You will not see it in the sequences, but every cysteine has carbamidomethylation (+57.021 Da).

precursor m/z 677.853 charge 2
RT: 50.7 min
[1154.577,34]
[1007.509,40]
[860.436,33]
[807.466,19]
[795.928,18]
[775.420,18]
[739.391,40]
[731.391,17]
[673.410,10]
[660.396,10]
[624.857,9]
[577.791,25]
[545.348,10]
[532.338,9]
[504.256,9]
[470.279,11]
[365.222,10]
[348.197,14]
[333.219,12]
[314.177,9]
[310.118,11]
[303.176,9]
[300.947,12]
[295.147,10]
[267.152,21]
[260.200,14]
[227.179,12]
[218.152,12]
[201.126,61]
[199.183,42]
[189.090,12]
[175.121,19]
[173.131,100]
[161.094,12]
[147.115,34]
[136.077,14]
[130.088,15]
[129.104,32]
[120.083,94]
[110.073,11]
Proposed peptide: SLFFENFHSVK
Certainty: 0.99
Mods: none
Calculated mass: 1353.6717 Da
Intensity explained: 63%
Backbone bonds with an ion: 7 of 10
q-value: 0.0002
From protein: Helix-turn-helix domain-containing protein (RAK27_03615, A0AAW9K1Y2)
Protein positions: 104-114
Order taken from the database: S1-L2, N6-F7, S9-V10
Peaks accounted for: 147.115 is y1 | 333.219 is y3 | 470.279 is y4 | 731.391 is y6 | 860.436 is y7 | 1007.509 is y8 | 504.256 is y8²⁺ | 1154.577 is y9 | 577.791 is y9²⁺ | 201.126 is b2 | 348.197 is b3 | 129.104 is y1-H2O | 130.088 is y1-NH3 | 173.131 is a2 | 267.152 is internal FF-CO | 295.147 is internal FF | 110.073 is H immonium | 120.083 is F immonium

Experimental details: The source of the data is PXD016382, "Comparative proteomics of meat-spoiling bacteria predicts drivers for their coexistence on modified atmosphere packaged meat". Conditions of this sample: material: bacterial cells; medium: meat simulation medium; time: exponential growth phase. The enzyme used for digestion was trypsin. Mass spectrometer Q Exactive HF-X, fragmentation HCD.